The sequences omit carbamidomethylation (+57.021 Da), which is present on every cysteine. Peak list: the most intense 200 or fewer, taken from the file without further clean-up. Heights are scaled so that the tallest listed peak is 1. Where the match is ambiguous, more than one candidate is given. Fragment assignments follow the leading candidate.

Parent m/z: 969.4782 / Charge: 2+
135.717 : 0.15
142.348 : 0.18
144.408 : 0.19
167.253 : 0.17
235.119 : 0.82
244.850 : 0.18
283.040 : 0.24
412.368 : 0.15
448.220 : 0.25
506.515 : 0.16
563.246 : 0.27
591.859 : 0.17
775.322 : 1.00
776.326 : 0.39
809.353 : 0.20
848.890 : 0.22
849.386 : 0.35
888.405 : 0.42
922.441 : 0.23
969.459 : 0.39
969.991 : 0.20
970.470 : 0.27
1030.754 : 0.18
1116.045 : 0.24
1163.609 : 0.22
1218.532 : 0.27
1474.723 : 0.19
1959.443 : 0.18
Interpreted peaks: [(448.220, "y3 +WDK"), (563.246, "y4 +D"), (775.322, "y6 +PD"), (888.405, "y7 +I"), (1218.532, "y10 +SQD"), (848.890, "y14++"), (1163.609, "b10"), (776.326, "y6 isotope"), (849.386, "y14++ isotope")]
Leading candidate: LKPHLMSQDIPDDWDK
Probability correct: 90%
Also possible: none in contention
Modifications: none; Elemental formula: C86H132N22O27S; Calculated monoisotopic mass: 1936.9353 Da; Explained intensity: 43%; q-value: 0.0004; Order not fixed by the main ion series: L1-K2, P3-M6, S7-D9, P11-D12, W14-K16

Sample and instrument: Organism of origin: Sparus aurata. The sample: material: liver; trial: overcrowding; time: 54 days. Proteolysis was carried out with trypsin. These spectra were measured on Q Exactive.